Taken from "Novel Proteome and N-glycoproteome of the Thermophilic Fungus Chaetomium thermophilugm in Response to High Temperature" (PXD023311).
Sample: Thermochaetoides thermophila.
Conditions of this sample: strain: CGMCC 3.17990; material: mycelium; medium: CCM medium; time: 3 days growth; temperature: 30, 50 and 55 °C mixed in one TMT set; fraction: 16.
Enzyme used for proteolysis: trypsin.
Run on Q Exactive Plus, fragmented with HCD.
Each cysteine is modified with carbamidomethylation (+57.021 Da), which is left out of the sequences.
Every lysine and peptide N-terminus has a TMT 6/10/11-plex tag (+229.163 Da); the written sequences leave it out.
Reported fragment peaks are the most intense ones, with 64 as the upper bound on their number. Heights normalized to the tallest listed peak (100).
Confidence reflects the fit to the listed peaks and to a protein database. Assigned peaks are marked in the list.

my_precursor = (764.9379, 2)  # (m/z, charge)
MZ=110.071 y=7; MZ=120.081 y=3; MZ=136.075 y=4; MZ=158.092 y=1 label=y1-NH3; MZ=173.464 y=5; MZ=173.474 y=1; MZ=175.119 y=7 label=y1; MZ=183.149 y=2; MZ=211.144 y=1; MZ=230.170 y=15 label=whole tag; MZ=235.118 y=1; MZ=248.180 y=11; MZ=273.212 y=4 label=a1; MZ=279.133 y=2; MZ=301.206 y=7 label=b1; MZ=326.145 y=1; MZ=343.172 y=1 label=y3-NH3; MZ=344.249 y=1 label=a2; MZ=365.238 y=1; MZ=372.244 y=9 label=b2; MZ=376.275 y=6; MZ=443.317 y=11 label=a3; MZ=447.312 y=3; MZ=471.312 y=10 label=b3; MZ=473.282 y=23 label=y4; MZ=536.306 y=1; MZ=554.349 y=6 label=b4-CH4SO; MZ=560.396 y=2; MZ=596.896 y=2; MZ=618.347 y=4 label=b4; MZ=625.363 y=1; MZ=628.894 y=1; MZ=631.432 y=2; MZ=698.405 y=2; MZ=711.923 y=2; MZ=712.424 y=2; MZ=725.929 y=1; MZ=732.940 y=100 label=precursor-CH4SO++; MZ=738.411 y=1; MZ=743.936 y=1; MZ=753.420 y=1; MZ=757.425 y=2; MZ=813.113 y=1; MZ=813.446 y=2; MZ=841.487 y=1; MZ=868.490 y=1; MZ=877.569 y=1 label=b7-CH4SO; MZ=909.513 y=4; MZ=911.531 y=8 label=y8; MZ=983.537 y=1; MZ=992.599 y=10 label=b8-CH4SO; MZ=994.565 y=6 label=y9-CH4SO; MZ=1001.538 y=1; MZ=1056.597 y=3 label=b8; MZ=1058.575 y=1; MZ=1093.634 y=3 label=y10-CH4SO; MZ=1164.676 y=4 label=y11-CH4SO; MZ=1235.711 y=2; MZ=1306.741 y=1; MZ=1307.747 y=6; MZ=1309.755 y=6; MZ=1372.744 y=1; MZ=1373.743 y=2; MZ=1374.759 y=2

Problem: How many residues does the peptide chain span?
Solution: The peptide is 12 residues long.

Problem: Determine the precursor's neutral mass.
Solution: Result 1527.861 Da; calc: (m/z − 1.00728) × 2.

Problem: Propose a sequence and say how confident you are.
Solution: AAVM[Oxidation]PLLDLGQR
Reliability: firm

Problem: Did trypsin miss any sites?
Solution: Missed sites: 0.

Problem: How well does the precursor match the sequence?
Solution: Error -2.2 ppm vs. calculated m/z 764.9396.